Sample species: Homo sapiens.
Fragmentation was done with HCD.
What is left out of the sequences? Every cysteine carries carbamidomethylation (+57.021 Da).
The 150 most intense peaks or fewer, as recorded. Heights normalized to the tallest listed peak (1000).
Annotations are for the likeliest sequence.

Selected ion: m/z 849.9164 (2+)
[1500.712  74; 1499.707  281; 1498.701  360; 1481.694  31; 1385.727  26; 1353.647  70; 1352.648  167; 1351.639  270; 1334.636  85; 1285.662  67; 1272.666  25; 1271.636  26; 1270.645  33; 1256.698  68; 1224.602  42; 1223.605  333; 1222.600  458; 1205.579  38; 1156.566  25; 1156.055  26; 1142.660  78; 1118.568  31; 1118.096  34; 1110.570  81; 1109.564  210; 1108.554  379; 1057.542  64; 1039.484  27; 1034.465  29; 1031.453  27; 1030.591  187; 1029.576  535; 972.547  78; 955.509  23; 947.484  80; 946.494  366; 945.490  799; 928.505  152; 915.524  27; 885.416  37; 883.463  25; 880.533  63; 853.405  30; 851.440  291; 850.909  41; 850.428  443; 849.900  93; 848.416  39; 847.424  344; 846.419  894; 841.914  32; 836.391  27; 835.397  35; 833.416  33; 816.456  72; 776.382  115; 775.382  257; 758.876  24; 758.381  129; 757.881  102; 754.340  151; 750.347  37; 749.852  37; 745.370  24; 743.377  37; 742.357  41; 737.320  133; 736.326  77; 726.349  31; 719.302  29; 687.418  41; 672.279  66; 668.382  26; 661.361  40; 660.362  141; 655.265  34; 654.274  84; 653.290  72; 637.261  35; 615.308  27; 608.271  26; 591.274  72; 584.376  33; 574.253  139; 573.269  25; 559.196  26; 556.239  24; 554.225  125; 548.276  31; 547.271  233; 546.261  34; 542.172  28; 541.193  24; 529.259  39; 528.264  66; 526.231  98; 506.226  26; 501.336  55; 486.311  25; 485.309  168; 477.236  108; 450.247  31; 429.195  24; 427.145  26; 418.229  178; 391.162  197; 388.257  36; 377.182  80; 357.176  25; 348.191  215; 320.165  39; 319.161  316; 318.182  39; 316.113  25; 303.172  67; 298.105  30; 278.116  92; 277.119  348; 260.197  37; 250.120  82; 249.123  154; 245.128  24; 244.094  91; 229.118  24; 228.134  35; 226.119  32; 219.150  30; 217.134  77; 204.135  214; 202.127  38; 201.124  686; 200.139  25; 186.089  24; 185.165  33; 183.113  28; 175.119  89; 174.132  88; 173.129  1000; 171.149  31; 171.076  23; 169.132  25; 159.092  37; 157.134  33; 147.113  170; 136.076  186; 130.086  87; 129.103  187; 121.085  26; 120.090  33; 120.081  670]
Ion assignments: {"173.129": "a2", "846.419": "y8", "945.490": "y9", "201.124": "b2", "120.081": "imm F", "1222.600": "y11", "1108.554": "y10", "946.494": "y9 iso1", "1498.701": "y13", "277.119": "FE internal", "847.424": "y8 iso1", "1223.605": "y11 iso1", "319.161": "y3", "1499.707": "y13 iso1", "1351.639": "y12", "775.382": "y7", "547.271": "y5", "348.191": "b3", "204.135": "y2", "1109.564": "y10 iso1", "391.162": "FEN internal", "129.103": "y1-H2O", "136.076": "imm Y", "418.229": "y4", "147.113": "y1", "1352.648": "y12 iso1", "249.123": "FE-CO internal", "754.340": "b6", "660.362": "y6", "574.253": "b5-NH3", "737.320": "b6-NH3", "554.225": "FENY internal", "776.382": "y7 iso1", "477.236": "b4", "244.094": "EN internal", "174.132": "a2 iso1", "130.086": "y1-NH3", "1110.570": "y10 iso2", "377.182": "NYV internal", "736.326": "b6-H2O", "1500.712": "y13 iso2", "591.274": "b5", "1353.647": "y12 iso2", "1224.602": "y11 iso2", "661.361": "y6 iso1", "320.165": "y3 iso1", "529.259": "y5-H2O", "202.127": "b2 iso1", "1205.579": "y11-NH3", "749.852": "y13 2+", "750.347": "y13 2+ iso1", "835.397": "b7-H2O", "546.261": "y10-NH3 2+", "548.276": "y5 iso1", "726.349": "a6", "1481.694": "y13-NH3", "853.405": "b7", "183.113": "b2-H2O", "1039.484": "b9", "506.226": "ENYV internal", "121.085": "imm F iso1", "573.269": "b5-H2O", "429.195": "ADIE internal", "229.118": "DI internal"}
Sequences that fit:
1. TVFENYVADIEVDGK - 0.99
Elemental formula: C76H115N17O27
Precursor error: +2.0 ppm
Bond coverage: 13 of 14
Stretches of unproven order: T1-V2